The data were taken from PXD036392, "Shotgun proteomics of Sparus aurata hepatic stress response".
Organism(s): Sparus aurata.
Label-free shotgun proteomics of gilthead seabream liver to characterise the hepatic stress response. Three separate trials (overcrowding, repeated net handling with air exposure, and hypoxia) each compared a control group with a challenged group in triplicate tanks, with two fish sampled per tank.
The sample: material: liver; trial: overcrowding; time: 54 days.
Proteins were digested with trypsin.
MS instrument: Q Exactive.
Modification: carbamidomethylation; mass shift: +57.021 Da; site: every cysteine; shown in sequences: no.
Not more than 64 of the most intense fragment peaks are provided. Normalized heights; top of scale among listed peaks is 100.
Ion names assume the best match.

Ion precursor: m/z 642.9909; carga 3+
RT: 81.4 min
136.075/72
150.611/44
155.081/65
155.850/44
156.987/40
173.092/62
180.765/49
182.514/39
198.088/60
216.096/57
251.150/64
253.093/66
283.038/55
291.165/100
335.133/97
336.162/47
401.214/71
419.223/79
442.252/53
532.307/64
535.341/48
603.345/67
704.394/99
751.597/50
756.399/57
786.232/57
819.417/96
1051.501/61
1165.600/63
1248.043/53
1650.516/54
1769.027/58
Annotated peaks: 291.165 -> y3, 419.223 -> y4, 532.307 -> y5, 603.345 -> y6, 704.394 -> y7, 819.417 -> y8, 1051.501 -> y10, 756.399 -> y14²⁺, 401.214 -> y4-H2O, 173.092 -> a2
Best hit: EATNPIHLTMDTALQSGK
Certainty: 90%
Other candidates: -
Modified residues: none | Monoisotopic mass: 1925.9517 Da | Intensity explained: 38% | Bonds covered: 8 of 17 | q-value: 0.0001 | Order taken from the database: E1-N4, P5-L8, T9-M10, S16-K18